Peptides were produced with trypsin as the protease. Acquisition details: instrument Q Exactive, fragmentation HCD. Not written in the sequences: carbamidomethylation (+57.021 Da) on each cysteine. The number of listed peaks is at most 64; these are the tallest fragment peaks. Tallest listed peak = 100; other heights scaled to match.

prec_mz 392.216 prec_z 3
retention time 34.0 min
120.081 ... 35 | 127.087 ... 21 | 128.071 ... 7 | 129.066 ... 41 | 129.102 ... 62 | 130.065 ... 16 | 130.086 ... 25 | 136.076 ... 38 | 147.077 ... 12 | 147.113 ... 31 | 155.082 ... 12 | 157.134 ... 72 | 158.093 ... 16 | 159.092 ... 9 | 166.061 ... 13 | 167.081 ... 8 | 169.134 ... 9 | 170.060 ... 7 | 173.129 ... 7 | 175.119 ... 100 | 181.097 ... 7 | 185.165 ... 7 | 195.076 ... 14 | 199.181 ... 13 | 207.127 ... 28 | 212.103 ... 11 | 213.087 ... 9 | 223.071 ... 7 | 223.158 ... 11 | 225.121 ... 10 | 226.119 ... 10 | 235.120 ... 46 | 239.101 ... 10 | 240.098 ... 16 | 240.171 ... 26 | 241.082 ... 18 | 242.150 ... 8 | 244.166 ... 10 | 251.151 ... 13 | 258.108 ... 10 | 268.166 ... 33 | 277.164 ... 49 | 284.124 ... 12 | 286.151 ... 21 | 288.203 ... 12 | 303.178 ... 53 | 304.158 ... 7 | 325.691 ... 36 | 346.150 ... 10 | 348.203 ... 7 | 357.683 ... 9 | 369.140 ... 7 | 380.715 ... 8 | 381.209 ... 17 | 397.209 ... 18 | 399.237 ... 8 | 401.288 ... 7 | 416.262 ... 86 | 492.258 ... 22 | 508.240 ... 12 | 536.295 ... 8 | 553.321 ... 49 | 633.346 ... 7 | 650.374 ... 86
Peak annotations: 158.093 y_1-NH3, 175.119 y_1, 223.158 HI-CO internal, 226.119 QP internal, 235.120 PH internal, 240.098 QE-H2O internal, 240.171 a_2, 242.150 IQ internal, 251.151 HI internal, 258.108 QE internal, 268.166 b_2, 277.164 y_4++, 286.151 y_2-NH3, 303.178 y_2, 325.691 y_5++, 348.203 PHI internal, 381.209 y_6-NH3++, 397.209 b_3, 399.237 y_3-NH3, 416.262 y_3, 508.240 b_4-NH3, 536.295 y_4-NH3, 553.321 y_4, 633.346 y_5-NH3, 650.374 y_5
Call: [+26.0157]-LQEQPHIQR (confidence 0.90)
Mods: an acetaldehyde adduct on the N-terminus; Calculated mass: 1173.6255 Da; Matched intensity: 53%; Backbone bonds with an ion: 7 of 8; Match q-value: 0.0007; Order not fixed by the main ion series: L1-Q2